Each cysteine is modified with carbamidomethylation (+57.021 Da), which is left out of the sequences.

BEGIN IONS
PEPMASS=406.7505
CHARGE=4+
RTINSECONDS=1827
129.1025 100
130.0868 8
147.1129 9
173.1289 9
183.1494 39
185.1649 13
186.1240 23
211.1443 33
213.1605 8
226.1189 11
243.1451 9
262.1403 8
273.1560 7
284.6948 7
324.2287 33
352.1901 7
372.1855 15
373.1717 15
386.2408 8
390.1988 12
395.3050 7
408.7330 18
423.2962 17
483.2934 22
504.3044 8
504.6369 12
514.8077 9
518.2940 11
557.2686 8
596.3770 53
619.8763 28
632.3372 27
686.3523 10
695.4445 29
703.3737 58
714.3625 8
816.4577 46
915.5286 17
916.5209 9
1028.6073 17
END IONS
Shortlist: {"ISGKPILVLANKQDK": 0.99}
Mods: none
Elemental formula: C73H130N20O21
Calculated monoisotopic mass: 1622.9719 Da
Error: +0.6 ppm
Bonds covered: 12 of 14
Protein's organism: Homo sapiens
Stretches of unproven order: S2-K4
Peak annotations: y1-18 (129.1025); y6 (703.3737); b6 (596.3770); y7 (816.4577); int PI-28 (183.1494); int PI (211.1443); int PIL (324.2287); y11^2 (619.8763); y5 (632.3372); int GK (186.1240); b5 (483.2934); y7^2 (408.7330); y9 (1028.6073); y8 (915.5286); int PILV (423.2962); y3-18 (372.1855); y3-17 (373.1717); int LV-28 (185.1649); y14^3 iso1 (504.6369); y3 (390.1988); y4 (518.2940); y6-17 (686.3523); int NK (243.1451); a2 (173.1289); y1 (147.1129); y9^2 (514.8077); y1-17 (130.0868); y14^3 (504.3044); int LV (213.1605); b4 (386.2408); y2 (262.1403); int SGK (273.1560); y6^2 (352.1901)

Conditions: The sample analysed here came from Homo sapiens. enzyme=trypsin. Peptides were fragmented with HCD.